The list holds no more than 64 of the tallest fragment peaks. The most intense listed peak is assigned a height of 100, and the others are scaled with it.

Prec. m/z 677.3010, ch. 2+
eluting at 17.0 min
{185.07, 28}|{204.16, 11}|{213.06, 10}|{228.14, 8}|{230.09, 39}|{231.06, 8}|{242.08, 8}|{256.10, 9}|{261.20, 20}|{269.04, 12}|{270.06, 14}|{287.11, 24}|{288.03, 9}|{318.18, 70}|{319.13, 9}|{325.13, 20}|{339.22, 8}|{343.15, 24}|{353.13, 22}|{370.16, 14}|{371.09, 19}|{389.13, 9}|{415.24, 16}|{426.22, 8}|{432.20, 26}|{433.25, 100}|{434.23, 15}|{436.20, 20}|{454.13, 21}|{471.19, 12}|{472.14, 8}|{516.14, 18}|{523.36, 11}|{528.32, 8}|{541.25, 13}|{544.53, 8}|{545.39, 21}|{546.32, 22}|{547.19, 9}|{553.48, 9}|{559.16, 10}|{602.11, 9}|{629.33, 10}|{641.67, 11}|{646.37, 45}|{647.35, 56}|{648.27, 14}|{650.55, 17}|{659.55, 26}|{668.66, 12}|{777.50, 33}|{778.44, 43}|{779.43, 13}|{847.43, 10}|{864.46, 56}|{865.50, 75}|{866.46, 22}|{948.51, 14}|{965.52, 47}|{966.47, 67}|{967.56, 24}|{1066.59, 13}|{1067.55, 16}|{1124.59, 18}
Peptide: DNGTTSMTLN(deam)GGGK
Confidence in the match: 90%
Also possible: none
Modifications: deamidation on N10
Molecular formula: C52H88N16O24S
Theoretical neutral mass: 1352.5878 Da
Precursor error: -0.3 ppm
Stretches of unproven order: D1-N2, G13-K14
Peak assignments:
* 204.16 = y2
* 261.20 = y3
* 318.18 = y4
* 433.25 = y5
* 546.32 = y6
* 647.35 = y7
* 778.44 = y8
* 865.50 = y9
* 966.47 = y10
* 1067.55 = y11
* 1124.59 = y12
* 230.09 = b2
* 287.11 = b3
* 415.24 = y5-H2O
* 528.32 = y6-H2O
* 629.33 = y7-H2O
* 847.43 = y9-H2O
* 948.51 = y10-H2O
* 213.06 = b2-NH3
* 269.04 = b3-H2O
* 270.06 = b3-NH3
* 370.16 = b4-H2O
* 371.09 = b4-NH3
* 471.19 = b5-H2O
* 559.16 = b6-NH3
* 434.23 = y5+i
* 547.19 = y6+i
* 648.27 = y7+i
* 779.43 = y8+i
* 866.46 = y9+i
* 967.56 = y10+i

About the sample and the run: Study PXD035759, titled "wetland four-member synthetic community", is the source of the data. Sample details: organism: Ruminiclostridium cellulolyticum + Desulfovibrio vulgaris + Methanospirillum hungatei + Methanosaeta concilii; strain: H10 + Hildenborough + JF-1 + GP6; material: cells (quad-culture cell pellet); medium: modified VM medium with 10 g/L cellulose. Digestion protease: trypsin. MS2 spectra: HCD, acquired on LTQ Orbitrap Elite. Fragment m/z values are accurate only to about 0.5.